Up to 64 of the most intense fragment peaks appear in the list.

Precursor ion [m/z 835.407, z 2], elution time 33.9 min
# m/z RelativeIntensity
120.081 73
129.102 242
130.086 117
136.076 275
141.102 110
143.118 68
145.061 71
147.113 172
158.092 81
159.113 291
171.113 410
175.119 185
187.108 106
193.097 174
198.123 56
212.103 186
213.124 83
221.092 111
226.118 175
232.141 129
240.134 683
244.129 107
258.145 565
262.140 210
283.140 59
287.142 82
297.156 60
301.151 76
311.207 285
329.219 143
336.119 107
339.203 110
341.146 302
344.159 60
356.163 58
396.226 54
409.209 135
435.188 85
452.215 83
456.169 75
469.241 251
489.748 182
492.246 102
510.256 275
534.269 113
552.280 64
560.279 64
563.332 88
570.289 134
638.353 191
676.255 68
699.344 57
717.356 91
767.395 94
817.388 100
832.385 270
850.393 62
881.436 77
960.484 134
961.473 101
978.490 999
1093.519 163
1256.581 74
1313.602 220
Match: LGSVGYDPNEKTFDK
Probability correct: 0.99
PTMs: none | Molecular formula: C74H112N18O26 | Monoisotopic mass: 1668.7995 Da | Matched intensity: 74% | Protein match: Propionyl-CoA carboxylase alpha chain, mitochondrial (PCCA, P05165) | Measured neutral mass: 1668.799 Da
Peak assignments:
y8: 978.490
b3-H2O: 240.134
b3: 258.145
b2: 171.113
PNE internal: 341.146
SV-CO internal: 159.113
imm(Y): 136.076
y4: 510.256
PNEK internal: 469.241
y1-H2O: 129.102
y11: 1313.602
y2: 262.140
y5: 638.353
PN internal: 212.103
y8++: 489.748
GY-CO internal: 193.097
y1: 147.113
y9: 1093.519
y3: 409.209
PNEKT internal: 570.289
y8-H2O: 960.484
y1-NH3: 130.086
GY internal: 221.092
b4-H2O: 339.203
GYD internal: 336.119
y2-H2O: 244.129
SV internal: 187.108
y4-H2O: 492.246
y6: 767.395
PNEKTF internal: 717.356
VGYD internal: 435.188
y7: 881.436
GSVG internal: 301.151
y10: 1256.581
imm(F): 120.081
GS internal: 145.061
a2: 143.118
b5-H2O: 396.226

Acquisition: The sample was obtained from Homo sapiens. Sample details: strain: HEK293T; material: cells; genotype: overexpression of SFB-tagged ASF1A; treatment: bait: SFB-ASF1A; extract: tandem affinity purification. Proteolysis: trypsin. Instrument: Q Exactive HF, HCD.